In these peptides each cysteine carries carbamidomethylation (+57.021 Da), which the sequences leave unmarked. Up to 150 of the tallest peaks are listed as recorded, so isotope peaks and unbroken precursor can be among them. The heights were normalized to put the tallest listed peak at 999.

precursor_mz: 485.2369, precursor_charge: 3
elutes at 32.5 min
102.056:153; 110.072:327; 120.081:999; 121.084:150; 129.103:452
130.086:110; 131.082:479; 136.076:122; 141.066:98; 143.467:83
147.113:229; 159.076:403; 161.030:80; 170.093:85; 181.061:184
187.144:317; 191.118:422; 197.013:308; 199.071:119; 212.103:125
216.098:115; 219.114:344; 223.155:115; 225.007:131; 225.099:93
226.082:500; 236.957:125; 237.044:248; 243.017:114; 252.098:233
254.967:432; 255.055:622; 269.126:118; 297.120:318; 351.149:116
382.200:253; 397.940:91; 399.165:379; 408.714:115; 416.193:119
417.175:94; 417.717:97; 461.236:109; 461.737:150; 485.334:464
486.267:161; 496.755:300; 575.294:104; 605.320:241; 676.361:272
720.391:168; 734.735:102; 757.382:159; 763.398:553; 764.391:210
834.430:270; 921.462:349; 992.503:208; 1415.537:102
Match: ENAFASASADNTKK (99%)
Modified residues: none
Molecular formula: C60H96N18O24
Matched intensity: 42%
Bond coverage: 7 of 13
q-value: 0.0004
Residues the ladder does not order: E1-F4, D10-K13
Matched peaks: 147.113 = y_1 | 605.320 = y_5 | 676.361 = y_6 | 763.398 = y_7 | 382.200 = y_7²⁺ | 834.430 = y_8 | 417.717 = y_8²⁺ | 921.462 = y_9 | 461.236 = y_9²⁺ | 992.503 = y_10 | 496.755 = y_10²⁺ | 129.103 = y_1-H2O | 130.086 = y_1-NH3 | 408.714 = y_8-H2O²⁺ | 226.082 = b_2-H2O | 297.120 = b_3-H2O | 102.056 = a_1 | 216.098 = a_2 | 120.081 = imm. F | 121.084 = imm. F M+1

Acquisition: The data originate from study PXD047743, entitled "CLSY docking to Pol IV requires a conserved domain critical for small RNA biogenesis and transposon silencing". Sample species: Arabidopsis thaliana. Sample details: material: flowers, immunoprecipitated. The protease used was trypsin. The instrument in this experiment was Q Exactive.